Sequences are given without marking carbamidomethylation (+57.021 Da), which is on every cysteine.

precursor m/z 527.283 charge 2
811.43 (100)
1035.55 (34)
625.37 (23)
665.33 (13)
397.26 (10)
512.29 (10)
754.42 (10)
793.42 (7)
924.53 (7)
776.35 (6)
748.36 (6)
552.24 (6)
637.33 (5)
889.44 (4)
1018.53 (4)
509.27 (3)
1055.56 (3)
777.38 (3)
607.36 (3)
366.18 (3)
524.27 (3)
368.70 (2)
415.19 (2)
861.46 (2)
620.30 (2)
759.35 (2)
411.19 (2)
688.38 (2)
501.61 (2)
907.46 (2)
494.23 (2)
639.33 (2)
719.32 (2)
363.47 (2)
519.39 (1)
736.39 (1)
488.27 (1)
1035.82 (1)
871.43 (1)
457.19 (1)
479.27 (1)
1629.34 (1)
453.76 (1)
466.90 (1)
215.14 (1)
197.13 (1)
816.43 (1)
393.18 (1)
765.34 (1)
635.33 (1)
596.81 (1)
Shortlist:
#1 ELGELDHIK, probability 99%
Elemental formula: C46H76N12O16
Theoretical neutral mass: 1052.5502 Da
Bonds covered: 6 of 8
Order taken from the database: E1-L2, H7-I8
Labelled peaks: 397.26 y3, 512.29 y4, 625.37 y5, 754.42 y6, 811.43 y7, 907.46 b8, 607.36 y5-H2O, 368.70 y6-H2O++, 453.76 y8-H2O++, 411.19 b4-H2O, 524.27 b5-H2O, 889.44 b8-H2O, 215.14 a2, 366.18 internal LDH, 479.27 internal LDHI

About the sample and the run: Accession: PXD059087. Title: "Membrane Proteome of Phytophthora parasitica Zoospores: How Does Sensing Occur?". The sample derives from Phytophthora nicotianae. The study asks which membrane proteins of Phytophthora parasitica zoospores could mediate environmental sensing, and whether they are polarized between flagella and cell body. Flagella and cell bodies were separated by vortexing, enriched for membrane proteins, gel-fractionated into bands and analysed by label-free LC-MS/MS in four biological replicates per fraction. Experimental condition: material: zoospore flagella membrane fraction; time: zoospore stage; medium: V8 liquid medium, then 2% water agar for 7 days, zoospores released in water; extract: membrane-enriched (Mem-PER), SDS-PAGE gel band in-gel tryptic digest. The enzyme used for digestion was trypsin. Instrument for these spectra: timsTOF Pro.